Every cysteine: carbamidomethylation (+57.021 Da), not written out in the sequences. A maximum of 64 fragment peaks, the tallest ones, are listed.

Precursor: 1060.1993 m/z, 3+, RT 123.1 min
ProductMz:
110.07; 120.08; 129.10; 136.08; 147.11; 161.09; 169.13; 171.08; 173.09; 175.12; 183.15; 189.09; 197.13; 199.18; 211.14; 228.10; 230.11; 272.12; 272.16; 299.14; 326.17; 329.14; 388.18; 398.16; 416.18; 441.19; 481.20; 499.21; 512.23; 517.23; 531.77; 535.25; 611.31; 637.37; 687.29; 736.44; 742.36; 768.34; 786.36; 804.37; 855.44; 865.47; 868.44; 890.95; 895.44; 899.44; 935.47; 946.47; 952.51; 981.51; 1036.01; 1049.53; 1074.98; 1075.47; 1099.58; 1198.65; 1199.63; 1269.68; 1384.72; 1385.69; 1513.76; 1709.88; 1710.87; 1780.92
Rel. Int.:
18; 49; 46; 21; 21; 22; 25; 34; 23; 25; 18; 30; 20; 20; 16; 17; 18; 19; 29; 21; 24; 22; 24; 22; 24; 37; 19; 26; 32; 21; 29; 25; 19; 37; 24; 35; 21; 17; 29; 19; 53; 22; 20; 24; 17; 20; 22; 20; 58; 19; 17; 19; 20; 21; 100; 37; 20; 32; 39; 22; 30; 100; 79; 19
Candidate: TSTGSTSTVLFSTQAPVEDAVFSEVTNFKK (confidence 90%)
Mods: none | Monoisotopic mass: 3177.5718 Da | Backbone bonds with an ion: 14 of 29 | Organism: Mus musculus | Precursor neutral mass: 3177.576 Da | Order taken from the database: T1-S2, T3-L10, F11-Q14, P16-V17, T26-K29
Peak identities:
m/z 147.11: y1
m/z 637.37: y5
m/z 736.44: y6
m/z 865.47: y7
m/z 952.51: y8
m/z 1099.58: y9
m/z 1198.65: y10
m/z 1269.68: y11
m/z 1384.72: y12
m/z 1513.76: y13
m/z 1709.88: y15
m/z 855.44: y15²⁺
m/z 1780.92: y16
m/z 890.95: y16²⁺
m/z 189.09: b2
m/z 935.47: b10
m/z 129.10: y1-H2O
m/z 946.47: y17-NH3²⁺
m/z 171.08: b2-H2O
m/z 272.12: b3-H2O
m/z 329.14: b4-H2O
m/z 416.18: b5-H2O
m/z 517.23: b6-H2O
m/z 804.37: b9-H2O
m/z 161.09: a2
m/z 169.13: internal PV-CO
m/z 197.13: internal PV
m/z 230.11: internal TQ
m/z 326.17: internal PVE
m/z 388.18: internal STQA
m/z 611.31: internal PVEDAV
m/z 120.08: imm. F

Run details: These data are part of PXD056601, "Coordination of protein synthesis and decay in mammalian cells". The specimen is from Mus musculus. Protease for the digest: trypsin. MS instrument: Orbitrap Exploris 480 | fragmentation: HCD.